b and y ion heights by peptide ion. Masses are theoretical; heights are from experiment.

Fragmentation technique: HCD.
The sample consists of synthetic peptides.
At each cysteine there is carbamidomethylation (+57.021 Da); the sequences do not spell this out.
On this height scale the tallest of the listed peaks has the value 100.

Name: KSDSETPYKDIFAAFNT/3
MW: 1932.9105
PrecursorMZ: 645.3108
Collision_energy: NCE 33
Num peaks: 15
120.0655 82 y1
216.1343 14 b2
234.1084 54 y2
331.1612 21 b3
547.2358 19 b5
576.2644 64 b10++
632.8064 32 b11++
648.2835 100 b6
706.3406 30 b12++
741.8592 25 b13++
777.3777 49 b14++
850.9119 11 b15++
908.3996 48 b8
1036.4945 12 b9
1151.5215 18 b10

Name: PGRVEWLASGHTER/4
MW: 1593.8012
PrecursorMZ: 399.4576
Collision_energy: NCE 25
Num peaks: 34
155.0815 1 b2
156.0949 1 b3++
175.1190 11 y1
203.1082 1 y3++
205.6292 4 b4++
253.1244 1 y7+++
270.1505 26 b5++
271.6377 27 y4++
290.8191 2 y8+++
300.1484 17 y5++
304.1616 10 y2
311.1826 2 b3
343.6645 38 y6++
363.1901 29 b6++
379.1830 100 y7++
397.5403 13 b11+++
405.2092 66 y3
410.2510 1 b4
419.7321 19 b7++
431.2229 1 b12+++
435.7250 35 y8++
455.2507 6 b8++
480.9163 5 y12+++
498.7667 1 b9++
499.9234 92 y13+++
528.7647 9 y9++
539.2936 35 b5
542.2681 9 y4
599.2896 17 y5
686.3217 31 y6
725.3729 40 b6
757.3588 20 y7
838.4570 6 b7
870.4428 3 y8

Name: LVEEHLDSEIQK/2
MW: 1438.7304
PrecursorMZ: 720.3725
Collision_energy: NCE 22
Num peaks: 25
147.1128 21 y1
213.1598 26 b2
275.1714 21 y2
342.2024 13 b3
388.2554 15 y3
471.2449 13 b4
485.2536 14 y8++
517.2980 4 y4
526.7484 2 b9++
549.7749 25 y9++
583.2904 3 b10++
604.3301 26 y5
608.3038 25 b5
614.2962 100 y10++
647.3197 7 b11++
663.8304 23 y11++
719.3570 38 y6
832.4411 31 y7
836.4149 23 b7
969.5000 30 y8
1052.4895 17 b9
1098.5426 11 y9
1165.5735 18 b10
1227.5852 19 y10
1293.6321 19 b11

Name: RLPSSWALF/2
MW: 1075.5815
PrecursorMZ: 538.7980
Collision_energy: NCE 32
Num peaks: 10
166.0863 42 y1
270.1924 3 b2
279.1703 19 y2
364.1979 5 b6++
399.7165 7 b7++
454.2773 4 b4
541.3093 12 b5
727.3886 29 b6
798.4257 100 b7
911.5098 35 b8

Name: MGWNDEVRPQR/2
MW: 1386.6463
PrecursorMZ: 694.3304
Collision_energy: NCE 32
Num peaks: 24
175.1190 66 y1
189.0692 7 b2
303.1775 2 y2
328.2036 27 y5++
375.1485 12 b3
392.7249 100 y6++
400.2303 79 y3
450.2383 13 y7++
489.1915 8 b4
507.2598 8 y8++
556.3314 5 y4
600.2994 23 y9++
604.2184 10 b5
607.2746 3 b10++
628.8102 15 y10++
655.3998 18 y5
733.2610 6 b6
784.4424 12 y6
832.3294 3 b7
899.4694 3 y7
988.4305 24 b8
1013.5123 5 y8
1199.5916 3 y9
1213.5419 17 b10

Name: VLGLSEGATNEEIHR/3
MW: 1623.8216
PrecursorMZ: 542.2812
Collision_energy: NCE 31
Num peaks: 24
175.1190 26 y1
213.1598 46 b2
270.1812 25 b3
312.1779 22 y2
342.1772 2 y5++
383.2653 2 b4
399.1987 3 y6++
425.2619 13 y3
449.7225 6 y7++
485.2411 12 y8++
513.7518 25 y9++
554.3045 17 y4
578.2731 16 y10++
621.7891 66 y11++
678.3311 16 y12++
683.3471 15 y5
706.8419 100 y13++
763.3839 26 y14++
797.3900 20 y6
898.4377 29 y7
969.4749 16 y8
1026.4963 33 y9
1155.5389 6 y10
1242.5709 7 y11

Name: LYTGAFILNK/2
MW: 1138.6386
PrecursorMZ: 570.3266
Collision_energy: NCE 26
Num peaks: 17
147.1128 14 y1
261.1557 14 y2
277.1547 53 b2
374.2398 13 y3
378.2024 10 b3
432.2529 8 y8++
435.2238 2 b4
487.3239 6 y4
506.2609 5 b5
513.7845 4 y9++
634.3923 12 y5
653.3293 3 b6
705.4294 7 y6
762.4509 32 y7
766.4134 5 b7
863.4985 100 y8
1026.5619 13 y9

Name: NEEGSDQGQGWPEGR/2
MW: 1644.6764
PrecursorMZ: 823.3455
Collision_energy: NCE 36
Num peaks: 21
175.1190 6 y1
232.1404 30 y2
244.0928 23 b2
361.1830 5 y3
373.1354 10 b3
430.1569 2 b4
458.2358 100 y4
517.1889 2 b5
632.2158 1 b6
644.3151 10 y5
701.3365 28 y6
760.2744 1 b7
817.2958 1 b8
829.3951 6 y7
886.4166 28 y8
945.3544 1 b9
1014.4752 17 y9
1129.5021 10 y10
1216.5342 7 y11
1273.5557 19 y12
1402.5981 6 y13

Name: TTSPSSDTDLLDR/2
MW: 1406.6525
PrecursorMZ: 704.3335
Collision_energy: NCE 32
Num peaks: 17
175.1190 16 y1
203.1026 16 b2
290.1459 6 y2
403.2299 9 y3
511.2435 1 y9++
516.3140 23 y4
559.7698 100 y10++
603.2858 30 y11++
631.3409 11 y5
732.3887 29 y6
847.4156 22 y7
934.4476 48 y8
1021.4796 64 y9
1118.5211 82 b11
1118.5323 82 y10
1205.5645 38 y11
1306.6121 1 y12

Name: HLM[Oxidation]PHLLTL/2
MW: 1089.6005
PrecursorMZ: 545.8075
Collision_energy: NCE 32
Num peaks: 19
132.1019 4 y1
233.1496 25 y2
251.1503 19 b2
316.6523 100 b5++
346.2336 2 y3
373.1943 93 b6++
398.1856 10 b3
420.7360 1 y7++
429.7364 26 b7++
480.2602 9 b8++
495.2384 4 b4
596.3766 4 y5
632.2973 52 b5
693.4294 5 y6
745.3814 15 b6
840.4648 3 y7
858.4655 6 b7
953.5488 2 y8
959.5131 1 b8

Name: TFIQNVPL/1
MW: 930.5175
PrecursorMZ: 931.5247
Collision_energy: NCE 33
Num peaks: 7
229.1547 46 y2
249.1234 100 b2
328.2231 3 y3
362.2074 36 b3
490.2660 23 b4
604.3090 34 b5
703.3774 43 b6

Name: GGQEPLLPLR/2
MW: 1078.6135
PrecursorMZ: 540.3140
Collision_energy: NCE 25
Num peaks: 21
115.0502 4 b2
175.1190 2 y1
243.1088 25 b3
288.2030 1 y2
306.2156 1 y5++
354.7420 13 y6++
372.1514 31 b4
385.2558 37 y3
419.2633 1 y7++
469.2041 1 b5
483.2926 3 y8++
498.3398 7 y4
511.8033 1 y9++
582.2882 2 b6
611.4239 4 y5
695.3723 11 b7
708.4767 100 y6
792.4250 1 b8
837.5193 14 y7
905.5091 1 b9
965.5778 1 y8

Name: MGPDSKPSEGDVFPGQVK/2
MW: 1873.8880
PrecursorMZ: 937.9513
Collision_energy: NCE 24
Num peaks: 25
246.1812 6 y2
401.1489 11 b4
431.2613 3 y4
488.1810 12 b5
528.3140 48 y5
616.2759 36 b6
630.3170 5 y12++
675.3824 7 y6
694.3644 9 y13++
737.8804 20 y14++
774.4509 12 y7
815.3643 8 b16++
843.9203 20 y16++
864.8985 14 b17++
872.4310 11 y17++
946.4993 9 y9
1075.5419 2 y10
1101.4517 7 b11
1162.5739 4 y11
1200.5201 8 b12
1259.6266 100 y12
1347.5885 31 b13
1387.7216 5 y13
1474.7537 8 y14
1629.7213 3 b16

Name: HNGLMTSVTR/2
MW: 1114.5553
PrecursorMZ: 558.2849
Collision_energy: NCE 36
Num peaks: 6
175.1190 31 y1
252.1091 51 b2
563.3148 16 y5
694.3552 19 y6
864.4608 92 y8
978.5037 100 y9